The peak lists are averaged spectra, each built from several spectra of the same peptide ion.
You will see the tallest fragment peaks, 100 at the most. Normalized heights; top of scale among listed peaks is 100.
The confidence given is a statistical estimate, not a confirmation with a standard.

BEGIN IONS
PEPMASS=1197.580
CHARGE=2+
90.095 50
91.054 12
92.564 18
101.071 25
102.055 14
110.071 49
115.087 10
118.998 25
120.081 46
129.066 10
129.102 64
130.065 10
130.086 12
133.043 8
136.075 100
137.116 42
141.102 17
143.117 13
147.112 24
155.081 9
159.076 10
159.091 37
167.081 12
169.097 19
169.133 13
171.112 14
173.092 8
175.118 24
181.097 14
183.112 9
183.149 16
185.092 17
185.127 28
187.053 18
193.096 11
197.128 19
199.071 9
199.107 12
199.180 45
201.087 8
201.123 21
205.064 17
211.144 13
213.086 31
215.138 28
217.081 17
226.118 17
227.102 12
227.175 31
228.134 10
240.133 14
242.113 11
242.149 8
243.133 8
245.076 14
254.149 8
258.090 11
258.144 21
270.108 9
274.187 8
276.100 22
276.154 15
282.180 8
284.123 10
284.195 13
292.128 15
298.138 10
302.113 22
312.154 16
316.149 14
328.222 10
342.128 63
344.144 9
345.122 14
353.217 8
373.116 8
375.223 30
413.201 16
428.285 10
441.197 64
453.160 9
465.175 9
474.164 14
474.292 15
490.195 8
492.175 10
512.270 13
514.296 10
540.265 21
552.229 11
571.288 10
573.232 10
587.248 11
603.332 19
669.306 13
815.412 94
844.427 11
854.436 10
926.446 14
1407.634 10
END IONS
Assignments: y_1 at 147.112; y_2 at 276.154; y_3 at 375.223; y_4 at 474.292; y_5 at 603.332; y_7 at 815.412; y_11 at 1407.634; b_2 at 227.175; b_3 at 328.222; y_1-H2O at 129.102; y_1-NH3 at 130.086; y_2-H2O at 258.144; y_8-NH3 at 926.446; b_6-H2O at 571.288; a_2 at 199.180; TCA-H2O internal at 258.090; TCA internal at 276.100; SEV-H2O internal at 298.138; SEV internal at 316.149; PDE internal at 342.128; DEV internal at 344.144; PDEV internal at 441.197; WDY internal at 465.175; PDEVV internal at 540.265; PDEVVE internal at 669.306; immonium Q at 101.071; immonium E at 102.055; immonium Y at 136.075; immonium W at 159.091
Suggested sequence: LITCASEVGIWDYQPDEVVEK
Confidence: probable
Alternative assignments: none in contention
PTMs: none | Formula: C107H164N24O36S | Bond coverage: 9 of 20 | Protein match: Glutamate synthase [NADPH] large chain (gltB, P09831)

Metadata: Sampled organism(s): Escherichia coli. Frag. method: HCD.